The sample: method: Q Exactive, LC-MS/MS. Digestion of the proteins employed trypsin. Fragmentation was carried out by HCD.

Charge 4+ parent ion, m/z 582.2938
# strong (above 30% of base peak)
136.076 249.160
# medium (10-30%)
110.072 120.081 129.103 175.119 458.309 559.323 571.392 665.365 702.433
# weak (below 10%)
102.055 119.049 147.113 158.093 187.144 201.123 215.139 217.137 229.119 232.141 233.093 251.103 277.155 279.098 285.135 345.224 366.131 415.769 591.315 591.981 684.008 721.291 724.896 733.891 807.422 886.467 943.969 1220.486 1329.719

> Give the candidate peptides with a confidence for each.
1. YIYDSAFHPDTGEKMILIGR, almost certain

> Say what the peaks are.
102.055 imm. E, 110.072 imm. H, 120.081 imm. F, 136.076 imm. Y, 158.093 y1-NH3, 175.119 y1, 232.141 y2, 249.160 a2, 251.103 int. YD-CO, 277.155 b2, 279.098 int. YD, 285.135 int. FH, 345.224 y3, 366.131 int. YDS, 415.769 y7 2+, 458.309 y4, 559.323 y10 2+, 571.392 y5, 591.315 y16 3+, 665.365 y12 2+, 684.008 y18 3+, 702.433 y6, 733.891 y13 2+, 807.422 y14 2+, 886.467 y16 2+, 943.969 y17 2+, 1329.719 y12

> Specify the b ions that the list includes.
b2.

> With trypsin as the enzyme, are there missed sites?
missed=1; after K14.

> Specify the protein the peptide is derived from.
Sideroflexin-1 (SFXN1, Q9H9B4), residues 73 to 92.

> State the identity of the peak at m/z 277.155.
m/z 277.155 is due to b2, that is, the first 2 residues (YI), charge 1+.